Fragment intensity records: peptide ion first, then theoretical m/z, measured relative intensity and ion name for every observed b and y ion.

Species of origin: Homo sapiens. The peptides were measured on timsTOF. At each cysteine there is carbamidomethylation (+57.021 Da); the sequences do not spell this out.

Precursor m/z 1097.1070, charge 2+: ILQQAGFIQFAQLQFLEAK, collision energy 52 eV
460.277 : 59.1 "y4",
607.345 : 40.9 "y5",
735.404 : 72.7 "y6",
848.488 : 30.3 "y7",
871.504 : 56.1 "b8",
1194.652 : 100.0 "y10",
1217.668 : 83.3 "b11",
1322.710 : 36.4 "y11"

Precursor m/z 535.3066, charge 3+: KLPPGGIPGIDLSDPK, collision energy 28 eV
244.166 : 100.0 "y2",
471.251 : 55.6 "y9++",
550.335 : 63.3 "b6",
559.309 : 76.7 "y5",
663.419 : 22.2 "b7",
674.336 : 51.1 "y6",
681.867 : 58.9 "y14++",
817.493 : 61.1 "b9",
844.441 : 55.6 "y8",
941.494 : 83.3 "y9"

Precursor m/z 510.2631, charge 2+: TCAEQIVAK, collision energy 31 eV
317.218 : 64.6 "y3",
462.165 : 63.6 "b4",
558.361 : 16.4 "y5",
590.224 : 61.8 "b5",
687.404 : 96.4 "y6",
758.441 : 100.0 "y7",
918.471 : 26.4 "y8"

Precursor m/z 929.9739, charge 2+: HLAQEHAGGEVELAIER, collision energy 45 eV
251.150 : 94.3 "b2",
601.367 : 75.7 "y5",
787.385 : 100.0 "b7",
958.520 : 61.4 "y8",
1015.542 : 35.7 "y9",
1143.600 : 84.3 "y11",
1280.659 : 91.4 "y12"

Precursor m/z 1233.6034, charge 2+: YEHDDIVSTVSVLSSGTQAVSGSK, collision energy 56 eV
430.172 : 55.6 "b3",
477.267 : 54.5 "y5",
545.199 : 55.6 "b4",
660.226 : 53.5 "b5",
773.310 : 55.6 "b6",
777.410 : 43.4 "y8",
834.432 : 61.6 "y9",
872.378 : 10.1 "b7",
921.464 : 100.0 "y10",
1008.496 : 55.6 "y11",
1060.458 : 37.4 "b9",
1159.527 : 63.6 "b10",
1246.559 : 21.2 "b11"